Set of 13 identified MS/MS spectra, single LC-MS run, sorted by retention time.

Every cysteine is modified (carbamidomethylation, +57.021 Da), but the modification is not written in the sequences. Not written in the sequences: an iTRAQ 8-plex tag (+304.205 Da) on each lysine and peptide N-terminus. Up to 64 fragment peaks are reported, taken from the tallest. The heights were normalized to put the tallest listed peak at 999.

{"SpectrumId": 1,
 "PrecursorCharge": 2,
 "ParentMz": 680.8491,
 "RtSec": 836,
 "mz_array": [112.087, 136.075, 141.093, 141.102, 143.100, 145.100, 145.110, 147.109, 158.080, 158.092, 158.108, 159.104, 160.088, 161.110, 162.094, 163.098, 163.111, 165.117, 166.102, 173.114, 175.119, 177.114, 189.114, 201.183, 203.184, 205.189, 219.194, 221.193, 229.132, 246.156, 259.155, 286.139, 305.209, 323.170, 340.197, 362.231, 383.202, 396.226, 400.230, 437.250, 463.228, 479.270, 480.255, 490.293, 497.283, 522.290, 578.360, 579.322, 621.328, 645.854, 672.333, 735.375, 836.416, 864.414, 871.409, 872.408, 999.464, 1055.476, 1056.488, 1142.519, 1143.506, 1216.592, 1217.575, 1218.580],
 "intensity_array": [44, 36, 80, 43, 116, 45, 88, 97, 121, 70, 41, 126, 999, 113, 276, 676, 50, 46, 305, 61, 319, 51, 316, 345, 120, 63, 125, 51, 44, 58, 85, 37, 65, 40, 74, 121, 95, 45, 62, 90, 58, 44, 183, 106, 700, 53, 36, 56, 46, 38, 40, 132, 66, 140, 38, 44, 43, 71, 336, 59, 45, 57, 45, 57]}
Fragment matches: 175.119 = y1 | 246.156 = y2 | 400.230 = y4 | 497.283 = y5 | 871.409 = y8 | 999.464 = y9 | 362.231 = b1 | 490.293 = b2 | 621.328 = b3 | 735.375 = b4 | 864.414 = b5 | 158.092 = y1-NH3 | 229.132 = y2-NH3 | 383.202 = y4-NH3 | 480.255 = y5-NH3 | 672.333 = precursor-NH3²⁺ | 323.170 = int. PPGA | 112.087 = imm R-NH3
Proposed peptide: GQMNEPPGAR
Estimated confidence: 99%
Theoretical neutral mass: 1359.6872 Da; Matched intensity: 28%; Protein match: ATP synthase subunit beta (atpD, B0JFM7); Residues: 226-235; Neutral mass: 1359.684 Da; Residues the ladder does not order: P7-G8

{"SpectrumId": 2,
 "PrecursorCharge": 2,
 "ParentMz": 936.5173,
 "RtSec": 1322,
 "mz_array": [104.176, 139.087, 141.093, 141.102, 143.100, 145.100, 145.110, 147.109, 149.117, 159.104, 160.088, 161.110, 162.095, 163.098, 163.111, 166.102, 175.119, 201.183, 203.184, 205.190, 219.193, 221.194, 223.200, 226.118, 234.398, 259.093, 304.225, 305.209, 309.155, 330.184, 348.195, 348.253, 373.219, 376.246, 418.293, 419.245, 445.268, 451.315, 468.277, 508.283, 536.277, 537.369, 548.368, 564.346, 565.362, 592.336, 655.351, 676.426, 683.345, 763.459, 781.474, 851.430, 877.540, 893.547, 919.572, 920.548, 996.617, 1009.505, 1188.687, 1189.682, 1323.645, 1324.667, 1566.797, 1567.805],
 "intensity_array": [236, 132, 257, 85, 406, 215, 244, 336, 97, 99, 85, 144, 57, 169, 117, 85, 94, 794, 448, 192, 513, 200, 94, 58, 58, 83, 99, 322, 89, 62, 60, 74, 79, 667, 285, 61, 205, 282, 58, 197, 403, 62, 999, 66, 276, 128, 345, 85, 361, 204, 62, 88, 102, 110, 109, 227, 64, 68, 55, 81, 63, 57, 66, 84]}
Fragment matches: 451.315 = y1 | 548.368 = y2 | 676.426 = y4 | 763.459 = y5 | 1188.687 = y10 | 376.246 = b1 | 536.277 = b2 | 683.345 = b3 | 851.430 = b5 | 1009.505 = b7 | 1323.645 = b11 | 348.253 = a1 | 508.283 = a2 | 655.351 = a3 | 226.118 = int. PAG | 305.209 = tag ion | 1189.682 = y10 isotope
Proposed peptide: ACFPAGTVSGAPK isolated at M+1
Estimated confidence: 99%
Theoretical neutral mass: 1870.0232 Da; Matched intensity: 36%; Protein match: Anthranilate synthase component 1 (trpE, B0JGZ9); Residues: 406-418; Neutral mass: 1871.020 Da (M+1 peak); Residues the ladder does not order: P4-A5, G6-T7, G10-A11

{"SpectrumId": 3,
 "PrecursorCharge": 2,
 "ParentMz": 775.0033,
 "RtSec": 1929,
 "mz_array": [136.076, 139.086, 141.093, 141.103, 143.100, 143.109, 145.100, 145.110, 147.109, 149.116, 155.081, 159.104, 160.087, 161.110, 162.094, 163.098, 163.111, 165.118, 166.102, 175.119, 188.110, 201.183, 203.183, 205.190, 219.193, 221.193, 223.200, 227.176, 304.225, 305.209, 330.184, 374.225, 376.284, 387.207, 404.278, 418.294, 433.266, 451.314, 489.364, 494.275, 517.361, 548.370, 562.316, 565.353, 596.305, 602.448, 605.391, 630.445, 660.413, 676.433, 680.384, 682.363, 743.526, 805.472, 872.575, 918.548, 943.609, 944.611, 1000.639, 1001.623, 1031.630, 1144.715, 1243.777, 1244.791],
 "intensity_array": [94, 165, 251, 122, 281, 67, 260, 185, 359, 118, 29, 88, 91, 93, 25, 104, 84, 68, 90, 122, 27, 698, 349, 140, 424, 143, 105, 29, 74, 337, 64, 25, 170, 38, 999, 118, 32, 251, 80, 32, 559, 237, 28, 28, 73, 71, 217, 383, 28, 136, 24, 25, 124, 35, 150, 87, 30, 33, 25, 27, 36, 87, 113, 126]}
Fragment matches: 451.314 = y1 | 548.370 = y2 | 605.391 = y3 | 918.548 = y6 | 1031.630 = y7 | 1144.715 = y8 | 404.278 = b1 | 517.361 = b2 | 630.445 = b3 | 943.609 = b6 | 376.284 = a1 | 489.364 = a2 | 602.448 = a3 | 305.209 = tag ion | 944.611 = b6 isotope
Proposed peptide: VLIALQ[Deamidated]GPK isolated at M+1
Estimated confidence: 90%
Theoretical neutral mass: 1546.9908 Da; Matched intensity: 38%; Protein match: Aminomethyltransferase (gcvT, B0JJ08); Residues: 151-159; Neutral mass: 1547.992 Da (M+1 peak); Residues the ladder does not order: A4-Q6

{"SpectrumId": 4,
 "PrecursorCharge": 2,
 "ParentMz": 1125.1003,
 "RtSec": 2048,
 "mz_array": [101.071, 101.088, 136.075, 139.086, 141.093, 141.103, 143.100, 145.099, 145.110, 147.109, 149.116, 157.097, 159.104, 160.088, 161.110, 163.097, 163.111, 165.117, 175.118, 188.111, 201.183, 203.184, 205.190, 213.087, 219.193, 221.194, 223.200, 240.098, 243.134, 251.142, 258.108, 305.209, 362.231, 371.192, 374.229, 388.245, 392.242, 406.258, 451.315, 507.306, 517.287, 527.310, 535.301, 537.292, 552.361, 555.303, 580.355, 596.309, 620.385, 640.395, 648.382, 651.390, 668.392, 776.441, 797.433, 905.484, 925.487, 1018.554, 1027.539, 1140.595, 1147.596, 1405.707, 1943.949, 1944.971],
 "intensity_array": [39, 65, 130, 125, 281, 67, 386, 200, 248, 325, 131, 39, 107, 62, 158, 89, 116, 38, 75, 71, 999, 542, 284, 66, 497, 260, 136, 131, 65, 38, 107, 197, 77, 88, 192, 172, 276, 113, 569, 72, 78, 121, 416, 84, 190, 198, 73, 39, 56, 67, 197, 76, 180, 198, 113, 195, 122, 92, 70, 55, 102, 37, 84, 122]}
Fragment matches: 451.315 = y1 | 580.355 = y2 | 651.390 = y3 | 392.242 = b1 | 555.303 = b2 | 668.392 = b3 | 797.433 = b4 | 925.487 = b5 | 537.292 = b2-H2O | 527.310 = a2 | 640.395 = a3 | 101.071 = imm Q | 136.075 = imm Y | 305.209 = tag ion
Proposed peptide: SYLEQTLEQEAAEK isolated at M+2
Estimated confidence: 95%
Theoretical neutral mass: 2246.1892 Da; Matched intensity: 21%; Protein match: Dynamin N-terminal domain-containing protein (MAE_23950, B0JH65); Residues: 736-749; Neutral mass: 2248.186 Da (M+2 peak); Residues the ladder does not order: T6-A11

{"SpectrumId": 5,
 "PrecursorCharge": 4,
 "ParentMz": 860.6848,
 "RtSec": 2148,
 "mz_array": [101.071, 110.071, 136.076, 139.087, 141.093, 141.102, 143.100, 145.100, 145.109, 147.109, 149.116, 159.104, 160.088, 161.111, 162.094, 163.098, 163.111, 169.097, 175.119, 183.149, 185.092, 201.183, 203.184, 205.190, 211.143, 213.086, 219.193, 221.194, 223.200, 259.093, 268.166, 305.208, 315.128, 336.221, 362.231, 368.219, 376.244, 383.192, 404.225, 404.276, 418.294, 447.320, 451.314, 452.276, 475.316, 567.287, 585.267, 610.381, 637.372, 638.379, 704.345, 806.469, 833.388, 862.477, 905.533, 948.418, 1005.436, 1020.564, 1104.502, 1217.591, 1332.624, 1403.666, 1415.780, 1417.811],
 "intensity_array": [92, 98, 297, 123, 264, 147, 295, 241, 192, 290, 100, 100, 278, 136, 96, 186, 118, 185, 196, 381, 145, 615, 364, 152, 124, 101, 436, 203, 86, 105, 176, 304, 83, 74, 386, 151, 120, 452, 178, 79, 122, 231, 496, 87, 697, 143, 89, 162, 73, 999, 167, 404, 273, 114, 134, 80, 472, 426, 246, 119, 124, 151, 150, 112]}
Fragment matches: 175.119 = y1 | 404.225 = y4 | 567.287 = y5 | 704.345 = y6 | 833.388 = y7 | 948.418 = y8 | 1005.436 = y9 | 1104.502 = y10 | 1217.591 = y11 | 1332.624 = y12 | 362.231 = b1 | 475.316 = b2 | 638.379 = b3 | 806.469 = b5 | 905.533 = b6 | 1020.564 = b7 | 447.320 = a2 | 610.381 = a3 | 141.102 = int. PA-CO | 169.097 = int. PA | 183.149 = int. PL-CO | 185.092 = int. DP-CO | 211.143 = int. PL | 213.086 = int. DP | 268.166 = int. PAV | 315.128 = int. QAD | 383.192 = int. PAVD | 101.071 = imm Q | 110.071 = imm H | 136.076 = imm Y
Proposed peptide: GIYPAVDPLGSTSTMLQADIVGDEHYGTAR isolated at M+1
Estimated confidence: 98%
Theoretical neutral mass: 3437.7080 Da; Matched intensity: 54%; Protein match: ATP synthase subunit beta (atpD, B0JFM7); Residues: 349-378; Neutral mass: 3438.710 Da (M+1 peak); Residues the ladder does not order: P4-A5, P8-A18, G27-A29

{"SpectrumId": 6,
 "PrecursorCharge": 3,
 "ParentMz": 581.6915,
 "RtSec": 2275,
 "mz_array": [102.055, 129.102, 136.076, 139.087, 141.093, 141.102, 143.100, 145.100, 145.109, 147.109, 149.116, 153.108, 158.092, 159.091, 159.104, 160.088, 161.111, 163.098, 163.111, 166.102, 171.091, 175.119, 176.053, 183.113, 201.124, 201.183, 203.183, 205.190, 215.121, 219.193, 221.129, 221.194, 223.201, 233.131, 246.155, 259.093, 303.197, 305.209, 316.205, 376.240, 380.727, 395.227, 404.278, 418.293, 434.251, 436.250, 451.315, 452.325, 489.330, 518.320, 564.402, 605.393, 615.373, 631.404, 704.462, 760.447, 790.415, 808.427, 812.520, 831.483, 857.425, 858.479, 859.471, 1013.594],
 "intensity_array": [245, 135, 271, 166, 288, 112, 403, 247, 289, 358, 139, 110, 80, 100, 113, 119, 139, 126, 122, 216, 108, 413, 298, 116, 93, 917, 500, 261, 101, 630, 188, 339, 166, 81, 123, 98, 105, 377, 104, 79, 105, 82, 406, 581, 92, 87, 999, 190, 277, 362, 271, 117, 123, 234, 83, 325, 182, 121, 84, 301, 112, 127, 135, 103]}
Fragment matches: 451.315 = y1 | 564.402 = y2 | 812.520 = y4 | 404.278 = b1 | 518.320 = b2 | 631.404 = b3 | 760.447 = b4 | 831.483 = b5 | 1013.594 = b7-H2O | 102.055 = imm E | 305.209 = tag ion
Proposed peptide: VNLEAVTFLK isolated at M+1
Estimated confidence: 99%
Theoretical neutral mass: 1741.0599 Da; Matched intensity: 26%; Protein match: Phytase-like domain-containing protein (MAE_59000, B0JJ14); Residues: 70-79; Neutral mass: 1742.053 Da (M+1 peak); Residues the ladder does not order: T7-F8

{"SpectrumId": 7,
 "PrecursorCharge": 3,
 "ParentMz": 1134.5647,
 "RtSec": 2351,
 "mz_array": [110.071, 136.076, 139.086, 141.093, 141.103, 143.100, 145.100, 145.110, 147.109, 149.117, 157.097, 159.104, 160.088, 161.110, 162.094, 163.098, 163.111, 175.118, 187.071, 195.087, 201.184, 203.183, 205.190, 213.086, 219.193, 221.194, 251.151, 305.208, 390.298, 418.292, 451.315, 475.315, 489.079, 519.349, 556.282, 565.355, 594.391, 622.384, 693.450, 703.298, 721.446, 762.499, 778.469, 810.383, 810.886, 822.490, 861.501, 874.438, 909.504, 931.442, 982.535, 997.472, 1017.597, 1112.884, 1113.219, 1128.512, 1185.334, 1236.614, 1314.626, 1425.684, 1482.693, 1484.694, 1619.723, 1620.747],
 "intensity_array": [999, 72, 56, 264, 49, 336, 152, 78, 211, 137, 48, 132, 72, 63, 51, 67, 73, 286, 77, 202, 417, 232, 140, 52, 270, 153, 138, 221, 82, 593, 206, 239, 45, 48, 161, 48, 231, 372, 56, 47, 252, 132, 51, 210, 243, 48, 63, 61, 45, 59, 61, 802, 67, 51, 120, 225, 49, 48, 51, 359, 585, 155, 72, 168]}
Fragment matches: 175.118 = y1 | 556.282 = y4 | 997.472 = y9 | 1128.512 = y10 | 1425.684 = y13 | 1482.693 = y14 | 810.383 = y15²⁺ | 418.292 = b1 | 475.315 = b2 | 622.384 = b3 | 721.446 = b4 | 778.469 = b5 | 982.535 = b7 | 1017.597 = b8-CH4SO | 390.298 = a1 | 594.391 = a3 | 1112.884 = precursor-CH4SO³⁺ | 157.097 = int. VG | 187.071 = int. GE | 195.087 = int. HG | 251.151 = int. LH | 110.071 = imm H | 136.076 = imm Y | 810.886 = y15²⁺ isotope | 1113.219 = precursor-CH4SO³⁺ isotope
Proposed peptide: LGFVGM[Oxidation]GVSGGEEGALHGPSLMPGGTEFAYR isolated at M+1
Estimated confidence: 90%
Theoretical neutral mass: 3399.6535 Da; Matched intensity: 59%; Protein match: 6-phosphogluconate dehydrogenase, decarboxylating (MAE_15220, B0JV10); Residues: 122-152; Neutral mass: 3400.672 Da (M+1 peak); Residues the ladder does not order: M6-G7, V8-L16, P19-L21, P23-E27, F28-Y30

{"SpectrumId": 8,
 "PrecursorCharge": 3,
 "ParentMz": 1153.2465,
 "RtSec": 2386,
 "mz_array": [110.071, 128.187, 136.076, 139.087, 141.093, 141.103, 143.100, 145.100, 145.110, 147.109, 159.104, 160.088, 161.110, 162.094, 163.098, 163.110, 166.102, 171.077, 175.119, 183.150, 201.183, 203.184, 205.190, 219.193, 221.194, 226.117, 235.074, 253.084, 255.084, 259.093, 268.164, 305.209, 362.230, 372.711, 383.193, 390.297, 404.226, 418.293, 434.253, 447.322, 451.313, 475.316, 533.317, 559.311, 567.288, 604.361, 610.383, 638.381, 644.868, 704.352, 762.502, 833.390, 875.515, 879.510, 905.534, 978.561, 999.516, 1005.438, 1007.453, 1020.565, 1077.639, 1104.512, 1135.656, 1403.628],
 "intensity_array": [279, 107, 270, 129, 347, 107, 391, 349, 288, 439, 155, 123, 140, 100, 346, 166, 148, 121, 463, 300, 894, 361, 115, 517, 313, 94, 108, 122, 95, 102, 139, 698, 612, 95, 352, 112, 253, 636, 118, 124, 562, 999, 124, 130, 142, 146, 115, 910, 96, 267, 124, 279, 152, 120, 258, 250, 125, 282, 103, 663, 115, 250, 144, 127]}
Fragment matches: 175.119 = y1 | 404.226 = y4 | 567.288 = y5 | 704.352 = y6 | 833.390 = y7 | 1005.438 = y9 | 1104.512 = y10 | 1403.628 = y13 | 362.230 = b1 | 475.316 = b2 | 638.381 = b3 | 905.534 = b6 | 1020.565 = b7 | 447.322 = a2 | 610.383 = a3 | 268.164 = int. PAV | 383.193 = int. PAVD | 110.071 = imm H | 136.076 = imm Y
Proposed peptide: GIYPAVDPLGSTSTM[Oxidation]LQADIVGDEHYGTAR isolated at M+3
Estimated confidence: 90%
Theoretical neutral mass: 3453.7029 Da; Matched intensity: 40%; Protein match: ATP synthase subunit beta (atpD, B0JFM7); Residues: 349-378; Neutral mass: 3456.718 Da (M+3 peak); Residues the ladder does not order: P4-V6, P8-Q17, A18-I20, G22-D23, G27-A29

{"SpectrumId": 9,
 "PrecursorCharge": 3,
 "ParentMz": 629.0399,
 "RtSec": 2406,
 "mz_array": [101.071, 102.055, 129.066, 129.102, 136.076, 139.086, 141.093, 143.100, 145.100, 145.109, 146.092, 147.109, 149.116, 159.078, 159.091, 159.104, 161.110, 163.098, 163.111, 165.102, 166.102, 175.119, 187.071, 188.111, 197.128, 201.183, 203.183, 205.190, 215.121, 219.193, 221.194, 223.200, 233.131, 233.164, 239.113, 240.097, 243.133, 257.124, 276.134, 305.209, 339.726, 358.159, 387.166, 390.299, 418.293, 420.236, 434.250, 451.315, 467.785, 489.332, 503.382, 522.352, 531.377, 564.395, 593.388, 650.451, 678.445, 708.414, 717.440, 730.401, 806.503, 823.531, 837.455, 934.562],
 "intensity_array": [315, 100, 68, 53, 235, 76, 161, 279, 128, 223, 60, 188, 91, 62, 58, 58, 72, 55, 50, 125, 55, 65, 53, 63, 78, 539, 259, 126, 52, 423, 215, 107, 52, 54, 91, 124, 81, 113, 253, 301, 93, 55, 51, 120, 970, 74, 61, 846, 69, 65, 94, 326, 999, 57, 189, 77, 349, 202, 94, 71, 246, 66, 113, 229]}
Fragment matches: 451.315 = y1 | 522.352 = y2 | 593.388 = y3 | 708.414 = y4 | 837.455 = y5 | 418.293 = b1 | 531.377 = b2 | 678.445 = b3 | 806.503 = b4 | 934.562 = b5 | 390.299 = a1 | 503.382 = a2 | 650.451 = a3 | 187.071 = int. DA | 243.133 = int. LE | 257.124 = int. QQ | 276.134 = int. FQ | 358.159 = int. LED | 101.071 = imm Q | 102.055 = imm E | 305.209 = tag ion
Proposed peptide: LLFQQLEDAAK isolated at M+1
Estimated confidence: 99%
Theoretical neutral mass: 1883.0978 Da; Matched intensity: 54%; Protein match: FAD-dependent oxidoreductase (MAE_38540, B0JPV2); Residues: 140-150; Neutral mass: 1884.098 Da (M+1 peak); Residues the ladder does not order: none

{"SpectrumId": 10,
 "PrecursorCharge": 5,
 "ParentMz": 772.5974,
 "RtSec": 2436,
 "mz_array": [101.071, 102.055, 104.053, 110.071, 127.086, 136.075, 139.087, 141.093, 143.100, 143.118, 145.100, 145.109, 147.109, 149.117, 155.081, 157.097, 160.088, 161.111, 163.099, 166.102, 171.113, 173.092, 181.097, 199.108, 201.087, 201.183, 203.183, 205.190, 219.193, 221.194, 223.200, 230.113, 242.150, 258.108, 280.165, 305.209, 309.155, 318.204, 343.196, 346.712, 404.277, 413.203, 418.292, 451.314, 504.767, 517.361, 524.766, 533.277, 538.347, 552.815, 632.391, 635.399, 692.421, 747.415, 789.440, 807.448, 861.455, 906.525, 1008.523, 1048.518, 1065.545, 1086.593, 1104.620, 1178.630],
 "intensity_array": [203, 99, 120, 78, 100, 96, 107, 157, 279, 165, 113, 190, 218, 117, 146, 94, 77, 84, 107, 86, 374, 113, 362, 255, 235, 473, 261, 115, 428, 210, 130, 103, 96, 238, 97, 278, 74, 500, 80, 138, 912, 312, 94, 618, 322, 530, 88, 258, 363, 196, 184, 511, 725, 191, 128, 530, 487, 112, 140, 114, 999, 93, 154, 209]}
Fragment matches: 451.314 = y1 | 538.347 = y2 | 635.399 = y3 | 318.204 = y3²⁺ | 692.421 = y4 | 346.712 = y4²⁺ | 807.448 = y5 | 906.525 = y6 | 1104.620 = y8 | 552.815 = y8²⁺ | 404.277 = b1 | 517.361 = b2 | 632.391 = b3 | 747.415 = b4 | 861.455 = b5 | 1008.523 = b6 | 1065.545 = b7 | 1178.630 = b8 | 789.440 = y5-H2O | 1086.593 = y8-H2O | 1048.518 = b7-NH3 | 127.086 = int. GP-CO | 143.118 = int. GL-CO | 155.081 = int. GP | 171.113 = int. GL | 173.092 = int. TA | 181.097 = int. PT-H2O | 199.108 = int. PT | 201.087 = int. AE | 230.113 = int. TQ | 242.150 = int. GLA | 258.108 = int. AEG | 413.203 = int. PTVD | 101.071 = imm Q | 102.055 = imm E | 104.053 = imm M | 110.071 = imm H | 305.209 = tag ion
Proposed peptide: VIN[Deamidated]DNFGLAEGLM[Oxidation]TTVHSMTATQPTVDGPSK isolated at M+2
Estimated confidence: 90%
Theoretical neutral mass: 3855.9484 Da; Matched intensity: 72%; Protein match: Glyceraldehyde-3-phosphate dehydrogenase (MAE_34890, B0JMM6); Residues: 166-196; Neutral mass: 3857.951 Da (M+2 peak); Residues the ladder does not order: A9-Q23, P24-T25

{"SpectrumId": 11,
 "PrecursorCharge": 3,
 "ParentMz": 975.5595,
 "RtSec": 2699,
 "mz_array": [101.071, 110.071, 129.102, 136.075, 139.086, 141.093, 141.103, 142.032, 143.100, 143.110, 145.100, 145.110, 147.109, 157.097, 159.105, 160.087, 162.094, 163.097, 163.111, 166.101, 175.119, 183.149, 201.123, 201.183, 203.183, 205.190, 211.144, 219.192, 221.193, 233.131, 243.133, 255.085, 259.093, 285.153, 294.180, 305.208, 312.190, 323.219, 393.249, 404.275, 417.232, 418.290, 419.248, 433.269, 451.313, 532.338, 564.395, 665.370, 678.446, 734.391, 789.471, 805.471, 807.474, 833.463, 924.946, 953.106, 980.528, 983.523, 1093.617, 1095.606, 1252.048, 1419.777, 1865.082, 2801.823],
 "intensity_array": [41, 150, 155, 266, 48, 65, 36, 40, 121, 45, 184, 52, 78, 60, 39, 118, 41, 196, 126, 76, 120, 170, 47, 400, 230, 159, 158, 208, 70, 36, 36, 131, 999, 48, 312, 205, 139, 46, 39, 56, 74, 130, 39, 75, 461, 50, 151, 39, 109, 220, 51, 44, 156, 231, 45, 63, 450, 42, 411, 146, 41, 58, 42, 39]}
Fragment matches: 451.313 = y1 | 564.395 = y2 | 678.446 = y3 | 807.474 = y4 | 1419.777 = y11 | 734.391 = b4 | 833.463 = b5 | 980.528 = b6 | 1093.617 = b7 | 789.471 = y4-H2O | 285.153 = int. GGGI | 294.180 = int. PLT-H2O | 312.190 = int. PLT | 101.071 = imm Q | 305.208 = tag ion
Proposed peptide: TAEQVFIPLTVGGGIQSLENIK isolated at M+2
Estimated confidence: 90%
Theoretical neutral mass: 2921.6687 Da; Matched intensity: 35%; Protein match: Imidazole glycerol phosphate synthase subunit HisF (hisF, B0JY78); Residues: 69-90; Neutral mass: 2923.657 Da (M+2 peak); Residues the ladder does not order: T1-Q4, P8-V11, G12-L18

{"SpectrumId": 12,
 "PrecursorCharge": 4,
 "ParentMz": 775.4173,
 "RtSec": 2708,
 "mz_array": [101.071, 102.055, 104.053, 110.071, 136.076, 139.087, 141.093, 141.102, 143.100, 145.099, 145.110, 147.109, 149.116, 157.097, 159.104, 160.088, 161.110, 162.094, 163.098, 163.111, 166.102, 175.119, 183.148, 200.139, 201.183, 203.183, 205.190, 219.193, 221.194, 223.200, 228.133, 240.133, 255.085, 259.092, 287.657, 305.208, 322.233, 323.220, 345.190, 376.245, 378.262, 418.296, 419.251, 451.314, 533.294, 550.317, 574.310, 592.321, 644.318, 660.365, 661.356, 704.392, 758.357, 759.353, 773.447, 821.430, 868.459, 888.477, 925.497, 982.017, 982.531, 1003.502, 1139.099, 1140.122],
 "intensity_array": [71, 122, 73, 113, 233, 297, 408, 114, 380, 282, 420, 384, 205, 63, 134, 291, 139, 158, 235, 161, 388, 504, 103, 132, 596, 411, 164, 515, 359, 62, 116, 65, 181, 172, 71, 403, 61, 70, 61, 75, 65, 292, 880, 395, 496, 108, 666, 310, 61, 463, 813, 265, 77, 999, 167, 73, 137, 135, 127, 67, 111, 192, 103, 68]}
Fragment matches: 175.119 = y1 | 660.365 = y6 | 773.447 = y7 | 888.477 = y8 | 1003.502 = y9 | 1139.099 = y20²⁺ | 592.321 = b3 | 574.310 = b3-H2O | 868.459 = b13-H2O²⁺ | 925.497 = b14-NH3²⁺ | 982.017 = b15-H2O²⁺ | 378.262 = a1 | 102.055 = imm E | 104.053 = imm M
Proposed peptide: TADPMPMLRPPELLNIDDIGTVIDR isolated at M+2
Estimated confidence: 85%
Theoretical neutral mass: 3095.6302 Da; Matched intensity: 20%; Protein match: Uncharacterized protein (MAE_47320, B0JUV6); Residues: 21-45; Neutral mass: 3097.640 Da (M+2 peak); Residues the ladder does not order: T1-D3, P4-M5, P6-I16, G20-D24

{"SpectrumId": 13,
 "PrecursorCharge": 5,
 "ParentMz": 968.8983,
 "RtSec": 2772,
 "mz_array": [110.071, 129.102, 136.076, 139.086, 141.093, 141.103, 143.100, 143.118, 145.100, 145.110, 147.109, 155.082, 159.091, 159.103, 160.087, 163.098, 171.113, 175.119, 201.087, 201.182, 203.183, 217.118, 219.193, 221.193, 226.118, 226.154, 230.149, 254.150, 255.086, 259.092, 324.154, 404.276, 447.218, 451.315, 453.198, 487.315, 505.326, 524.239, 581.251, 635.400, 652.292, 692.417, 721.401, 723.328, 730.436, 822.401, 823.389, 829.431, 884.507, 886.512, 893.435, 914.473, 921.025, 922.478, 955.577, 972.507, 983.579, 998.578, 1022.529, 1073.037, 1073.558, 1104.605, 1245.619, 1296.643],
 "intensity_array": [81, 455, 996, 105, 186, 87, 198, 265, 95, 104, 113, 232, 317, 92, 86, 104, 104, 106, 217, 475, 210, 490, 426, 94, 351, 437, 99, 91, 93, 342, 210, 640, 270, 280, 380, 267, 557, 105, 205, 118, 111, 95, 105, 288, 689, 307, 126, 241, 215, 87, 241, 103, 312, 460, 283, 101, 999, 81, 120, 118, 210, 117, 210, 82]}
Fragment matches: 451.315 = y1 | 998.578 = y5 | 721.401 = y9²⁺ | 829.431 = y11²⁺ | 922.478 = y12²⁺ | 1022.529 = y14²⁺ | 1073.037 = y15²⁺ | 404.276 = b1 | 505.326 = b2 | 730.436 = b4 | 884.507 = b6 | 983.579 = b7 | 487.315 = b2-H2O | 955.577 = a7 | 254.150 = int. PGV | 324.154 = int. PPE | 453.198 = int. PPEE | 581.251 = int. PPEEAG | 136.076 = imm Y | 159.091 = imm W
Proposed peptide: VTPQPGVPPEEAGAAVAAESSTGTWTTVWTDNLTDLDRYK isolated at M+1
Estimated confidence: 90%
Theoretical neutral mass: 4838.4500 Da; Matched intensity: 46%; Protein match: Ribulose bisphosphate carboxylase large chain (cbbL, B0JVL8); Residues: 38-77; Neutral mass: 4839.455 Da (M+1 peak); Residues the ladder does not order: P3-Q4, P5-G6, P8-W25, T27-V28, T30-D31, N32-D35, L36-Y39

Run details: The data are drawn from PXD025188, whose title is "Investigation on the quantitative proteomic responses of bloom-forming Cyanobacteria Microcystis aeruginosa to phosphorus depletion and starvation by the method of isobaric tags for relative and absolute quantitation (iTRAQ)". Species of origin: Microcystis aeruginosa. The study asks how phosphorus limitation changes the proteome of the bloom-forming cyanobacterium Microcystis aeruginosa FACHB-905 and its microcystin production. Cultures were grown for 7 days at 5.4, 0.054 or 0 mg/L phosphorus, and biological replicates were combined in one 8-plex iTRAQ experiment. The runs are the 15 SCX fractions of that single labelled mixture. Cells ground in liquid nitrogen, TCA/acetone precipitation, SDT lysis, FASP trypsin digestion, 8-plex iTRAQ labelling, pooled, SCX fractionation into 15 fractions, C18 nanoLC-MS/MS (60 min) on Q Exactive, positive mode, top-10 HCD. Experimental condition: strain: FACHB-905; material: cells; medium: BG-11 with varied phosphorus; time: 7 days; mixed conditions: phosphorus 5.4 mg/L (2 replicates), 0.054 mg/L (3 replicates), 0 mg/L (3 replicates); fraction: SCX fraction 6. Digestion was done with trypsin. Instrument used: Q Exactive HF. Fragmentation used: HCD.